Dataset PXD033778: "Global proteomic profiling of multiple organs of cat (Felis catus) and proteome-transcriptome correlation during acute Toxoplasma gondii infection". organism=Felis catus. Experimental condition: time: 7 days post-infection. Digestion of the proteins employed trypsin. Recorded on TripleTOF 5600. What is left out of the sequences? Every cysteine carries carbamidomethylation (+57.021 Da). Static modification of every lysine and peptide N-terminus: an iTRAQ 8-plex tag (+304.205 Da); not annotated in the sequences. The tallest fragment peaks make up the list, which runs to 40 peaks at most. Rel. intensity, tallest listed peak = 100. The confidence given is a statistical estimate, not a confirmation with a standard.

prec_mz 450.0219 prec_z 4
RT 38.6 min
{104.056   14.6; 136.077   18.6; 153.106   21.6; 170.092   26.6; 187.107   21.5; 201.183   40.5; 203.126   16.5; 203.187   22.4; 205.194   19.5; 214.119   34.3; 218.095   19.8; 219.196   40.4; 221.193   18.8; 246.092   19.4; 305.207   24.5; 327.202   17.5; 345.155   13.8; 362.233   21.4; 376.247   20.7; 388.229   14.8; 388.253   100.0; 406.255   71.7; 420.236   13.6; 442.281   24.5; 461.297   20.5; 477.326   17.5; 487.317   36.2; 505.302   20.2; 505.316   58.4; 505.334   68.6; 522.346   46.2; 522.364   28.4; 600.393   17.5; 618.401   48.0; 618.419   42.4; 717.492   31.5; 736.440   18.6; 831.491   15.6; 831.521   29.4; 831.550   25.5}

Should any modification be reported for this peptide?
No, there is none to report.

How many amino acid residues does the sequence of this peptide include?
Residue count: 11.

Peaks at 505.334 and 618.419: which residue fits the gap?
Spacing 113.085 -> leucine or isoleucine (L/I), residue mass 113.084.

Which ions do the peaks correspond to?
* 522.35 = y2 +AK
* 736.44 = y4 +DV
* 406.26 = b1 +T
* 505.33 = b2 +V
* 618.42 = b3 +I
* 717.49 = b4 +V
* 831.52 = b5 +N
* 487.32 = b2-H2O
* 600.39 = b3-H2O
* 477.33 = a2
* 327.20 = IVN internal
* 345.16 = VNM internal
* 104.06 = imm. M

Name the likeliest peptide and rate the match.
{"TVIVNMVDVAK": "99%"}